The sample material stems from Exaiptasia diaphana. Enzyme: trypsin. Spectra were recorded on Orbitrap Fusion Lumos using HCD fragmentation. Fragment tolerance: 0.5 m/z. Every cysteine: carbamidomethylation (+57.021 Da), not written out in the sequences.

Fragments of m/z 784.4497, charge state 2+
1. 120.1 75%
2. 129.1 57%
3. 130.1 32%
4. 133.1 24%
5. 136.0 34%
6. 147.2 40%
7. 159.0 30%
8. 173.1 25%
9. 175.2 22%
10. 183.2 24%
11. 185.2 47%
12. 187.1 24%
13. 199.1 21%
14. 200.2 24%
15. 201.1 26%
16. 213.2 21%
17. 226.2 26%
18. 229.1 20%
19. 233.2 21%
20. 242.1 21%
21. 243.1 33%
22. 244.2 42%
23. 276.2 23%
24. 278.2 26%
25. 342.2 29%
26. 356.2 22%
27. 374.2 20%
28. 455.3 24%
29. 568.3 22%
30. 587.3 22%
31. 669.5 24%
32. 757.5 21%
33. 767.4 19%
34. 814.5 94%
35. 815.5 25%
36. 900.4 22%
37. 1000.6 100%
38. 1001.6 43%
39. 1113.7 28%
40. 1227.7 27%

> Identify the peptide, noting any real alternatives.
#1 VLQNLWGGINNLVK (0.99)

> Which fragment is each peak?
147.2 [y1], 587.3 [y5], 757.5 [y7], 814.5 [y8], 1000.6 [y9], 1113.7 [y10], 1227.7 [y11], 213.2 [b2], 455.3 [b4], 568.3 [b5], 129.1 [y1-H2O], 229.1 [y2-NH3], 185.2 [a2], 159.0 [imm W], 815.5 [y8 iso1], 1001.6 [y9 iso1]

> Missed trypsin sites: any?
No missed cleavages.

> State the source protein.
Uncharacterized protein (A0A913Y531), residues 156 to 169.

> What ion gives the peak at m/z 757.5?
Peak m/z 757.5 -> y7: the last 7 residues (GINNLVK), charge 1+.

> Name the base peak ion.
The ion y9 gives the peak at m/z 1000.6; it corresponds to the last 9 residues (WGGINNLVK), charge 1+.